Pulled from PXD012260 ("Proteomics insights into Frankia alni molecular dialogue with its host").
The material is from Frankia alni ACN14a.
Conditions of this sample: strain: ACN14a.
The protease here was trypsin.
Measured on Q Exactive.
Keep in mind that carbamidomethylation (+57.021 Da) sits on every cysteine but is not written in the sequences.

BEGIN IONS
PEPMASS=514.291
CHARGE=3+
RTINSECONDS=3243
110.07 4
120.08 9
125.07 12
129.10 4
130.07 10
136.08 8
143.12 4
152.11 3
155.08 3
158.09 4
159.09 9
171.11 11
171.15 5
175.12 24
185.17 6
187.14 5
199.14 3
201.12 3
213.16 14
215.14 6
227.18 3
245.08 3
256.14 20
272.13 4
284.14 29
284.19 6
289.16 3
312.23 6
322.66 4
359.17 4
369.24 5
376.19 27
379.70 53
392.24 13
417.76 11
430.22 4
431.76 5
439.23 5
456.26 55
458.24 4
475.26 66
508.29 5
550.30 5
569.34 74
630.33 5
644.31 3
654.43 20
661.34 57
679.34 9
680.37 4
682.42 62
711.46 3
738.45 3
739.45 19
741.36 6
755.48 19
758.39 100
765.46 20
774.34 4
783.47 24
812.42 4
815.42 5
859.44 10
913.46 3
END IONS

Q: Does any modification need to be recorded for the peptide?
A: No modification to report.

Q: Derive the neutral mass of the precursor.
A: In daltons, 1539.851, from (m/z − 1.00728) × 3.

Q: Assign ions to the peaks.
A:
175.12 → y1 +R
289.16 → y2 +N
376.19 → y3 +S
475.26 → y4 +V
661.34 → y5 +W
758.39 → y6 +P
379.70 → y6++
859.44 → y7 +T
430.22 → y7++
456.26 → b4
569.34 → b5 +L
682.42 → b6 +L
783.47 → b7 +T
392.24 → b7++
158.09 → y1-NH3
272.13 → y2-NH3
359.17 → y3-NH3
458.24 → y4-NH3
644.31 → y5-NH3
322.66 → y5-NH3++
741.36 → y6-NH3
439.23 → b4-NH3
765.46 → b7-H2O
431.76 → b8-H2O++
654.43 → a6
755.48 → a7
508.29 → prec-H2O+++
187.14 → int LT-CO
215.14 → int LT
227.18 → int LL
256.14 → int PW-CO
284.14 → int PW
159.09 → imm W

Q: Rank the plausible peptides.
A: RIADLLTPWVSNR (99%)

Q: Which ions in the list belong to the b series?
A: b4, b5, b6 and b7.